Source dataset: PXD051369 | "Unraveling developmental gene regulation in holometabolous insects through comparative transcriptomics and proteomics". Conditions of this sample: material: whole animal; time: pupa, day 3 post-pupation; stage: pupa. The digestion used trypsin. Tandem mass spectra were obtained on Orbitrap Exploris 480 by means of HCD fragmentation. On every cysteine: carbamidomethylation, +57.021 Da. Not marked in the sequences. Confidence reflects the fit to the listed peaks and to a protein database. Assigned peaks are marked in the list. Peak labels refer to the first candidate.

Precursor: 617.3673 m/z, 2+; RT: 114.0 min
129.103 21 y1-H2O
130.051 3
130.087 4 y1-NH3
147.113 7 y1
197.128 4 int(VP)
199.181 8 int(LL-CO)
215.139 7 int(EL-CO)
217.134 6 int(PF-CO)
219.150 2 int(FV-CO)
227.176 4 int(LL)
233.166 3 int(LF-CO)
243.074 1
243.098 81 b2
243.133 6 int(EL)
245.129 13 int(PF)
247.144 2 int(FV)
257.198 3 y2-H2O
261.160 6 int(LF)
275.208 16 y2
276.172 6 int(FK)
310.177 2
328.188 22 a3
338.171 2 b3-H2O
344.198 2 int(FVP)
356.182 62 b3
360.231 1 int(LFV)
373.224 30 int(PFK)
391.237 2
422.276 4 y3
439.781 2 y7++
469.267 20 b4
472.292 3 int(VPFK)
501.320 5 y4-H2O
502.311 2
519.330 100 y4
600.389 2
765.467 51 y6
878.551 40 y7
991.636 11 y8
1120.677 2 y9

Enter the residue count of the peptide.
Residue count: 10.

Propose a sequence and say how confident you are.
{"(ac)-AELLFVPFKK": "99%"}